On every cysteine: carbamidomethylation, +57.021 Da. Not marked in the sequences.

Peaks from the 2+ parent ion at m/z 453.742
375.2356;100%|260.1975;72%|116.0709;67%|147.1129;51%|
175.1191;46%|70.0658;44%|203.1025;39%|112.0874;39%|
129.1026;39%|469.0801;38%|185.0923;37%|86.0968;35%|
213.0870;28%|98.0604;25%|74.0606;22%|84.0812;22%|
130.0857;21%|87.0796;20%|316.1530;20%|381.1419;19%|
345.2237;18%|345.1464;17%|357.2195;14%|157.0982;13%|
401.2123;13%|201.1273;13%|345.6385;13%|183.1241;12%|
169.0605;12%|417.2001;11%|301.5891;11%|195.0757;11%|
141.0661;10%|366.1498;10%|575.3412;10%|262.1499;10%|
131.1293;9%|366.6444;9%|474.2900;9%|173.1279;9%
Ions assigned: y1 +K 147.1129; y2 +L 260.1975; y4 +VD 474.2900; y5 +T 575.3412; y1-H2O 129.1026; y1-NH3 130.0857; y3-H2O 357.2195; b2-H2O 213.0870; a1 116.0709; a2 203.1025; int(TVD) 316.1530; int(TTVD) 417.2001; imm T 74.0606; imm K-NH3 84.0812; imm L/I 86.0968
Interpretation: [Acetyl]-TSTTVDLK
Estimated probability: 90%
Modified residues: acetylation on the N-terminus
Theoretical neutral mass: 905.4706 Da
Intensity explained: 45%
Backbone bonds with an ion: 4 of 7
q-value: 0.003
Observed mass: 905.469 Da
Residues the ladder does not order: T1-T3, V5-D6

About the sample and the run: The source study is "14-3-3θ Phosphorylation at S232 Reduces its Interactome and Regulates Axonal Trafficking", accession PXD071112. The sample material stems from Mus musculus. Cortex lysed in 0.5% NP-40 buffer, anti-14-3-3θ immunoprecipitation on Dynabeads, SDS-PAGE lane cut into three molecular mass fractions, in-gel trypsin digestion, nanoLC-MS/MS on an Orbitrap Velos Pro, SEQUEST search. Sample details: material: cerebral cortex; genotype: 14-3-3θ S232A knock-in; sex: female; time: 3 months of age; extract: anti-14-3-3θ immunoprecipitation. Proteins were proteolysed with trypsin. The fragmentation method was HCD, and the measurements were made on LTQ Orbitrap Velos.